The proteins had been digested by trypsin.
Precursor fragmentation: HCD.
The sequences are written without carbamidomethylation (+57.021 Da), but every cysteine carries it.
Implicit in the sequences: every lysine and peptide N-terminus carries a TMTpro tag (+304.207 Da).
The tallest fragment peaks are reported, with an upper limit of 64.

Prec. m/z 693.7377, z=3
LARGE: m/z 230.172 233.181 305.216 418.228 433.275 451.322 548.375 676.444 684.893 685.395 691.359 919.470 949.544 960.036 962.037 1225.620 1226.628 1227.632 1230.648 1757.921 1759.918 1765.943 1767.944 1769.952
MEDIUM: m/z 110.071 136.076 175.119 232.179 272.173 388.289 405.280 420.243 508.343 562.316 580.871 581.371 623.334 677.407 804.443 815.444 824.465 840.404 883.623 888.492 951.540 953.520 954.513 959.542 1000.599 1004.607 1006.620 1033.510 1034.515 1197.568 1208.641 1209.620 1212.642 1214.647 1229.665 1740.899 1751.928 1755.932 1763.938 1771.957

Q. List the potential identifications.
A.
* QEEIDNYKK 99%

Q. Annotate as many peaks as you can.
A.
451.322	y1 +K
883.623	y2 +K
580.871	y4^2 +NY
433.275	b1 +Q
562.316	b2 +E
691.359	b3 +E
804.443	b4 +I
919.470	b5 +D
1033.510	b6 +N
405.280	a1
136.076	immonium Y
305.216	tag ion
1034.515	b6 isotope

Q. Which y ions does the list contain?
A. y1, y2 and y4.